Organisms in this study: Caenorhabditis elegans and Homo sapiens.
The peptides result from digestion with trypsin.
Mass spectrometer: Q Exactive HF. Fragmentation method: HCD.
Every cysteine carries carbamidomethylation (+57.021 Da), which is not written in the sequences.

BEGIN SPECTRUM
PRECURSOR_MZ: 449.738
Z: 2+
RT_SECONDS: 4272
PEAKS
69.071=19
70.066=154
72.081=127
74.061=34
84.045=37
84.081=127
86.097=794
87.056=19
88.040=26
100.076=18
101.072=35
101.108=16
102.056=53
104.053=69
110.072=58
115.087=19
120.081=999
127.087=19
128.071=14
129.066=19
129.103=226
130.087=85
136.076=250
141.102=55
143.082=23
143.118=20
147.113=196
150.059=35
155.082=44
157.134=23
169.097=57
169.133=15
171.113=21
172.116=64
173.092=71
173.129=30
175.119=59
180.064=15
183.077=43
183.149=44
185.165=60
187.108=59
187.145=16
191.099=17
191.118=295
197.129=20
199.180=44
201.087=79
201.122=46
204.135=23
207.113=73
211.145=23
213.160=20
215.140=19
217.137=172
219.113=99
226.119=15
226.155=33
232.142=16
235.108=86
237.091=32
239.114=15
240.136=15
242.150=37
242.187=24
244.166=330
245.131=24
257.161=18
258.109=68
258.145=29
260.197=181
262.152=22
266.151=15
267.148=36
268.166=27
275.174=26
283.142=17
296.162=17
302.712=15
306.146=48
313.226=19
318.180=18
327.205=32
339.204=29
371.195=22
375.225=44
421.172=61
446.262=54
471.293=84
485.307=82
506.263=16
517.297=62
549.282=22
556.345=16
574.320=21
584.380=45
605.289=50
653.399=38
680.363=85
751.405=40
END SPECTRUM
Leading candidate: FAYAADLK (almost certain)
Modified residues: none
Elemental formula: C43H63N9O12
Matched intensity: 56%
Cleavages seen: 7 of 7
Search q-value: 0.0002
Protein's organism: Caenorhabditis elegans
Observed mass: 897.461 Da
Order not shown by the fragments: none
Labelled peaks: 120.081 immonium F; 86.097 immonium L/I; 191.118 a2+; 136.076 immonium Y; 129.103 y1-H2O+; 147.113 y1+; 260.197 y2+; 84.081 immonium K-NH3; 219.113 b2+; 235.108 int AY; 680.363 y6+; 130.087 y1-NH3+; 207.113 int AY-CO; 258.109 int AAD; 517.297 y5+; 421.172 int YAAD; 446.262 y4+; 306.146 int AYA; 375.225 y3+; 751.405 y7+; 88.040 immonium D; 242.187 y2-H2O+; 143.082 int AA; 371.195 int AADL; 115.087 int AA-CO; 101.108 immonium K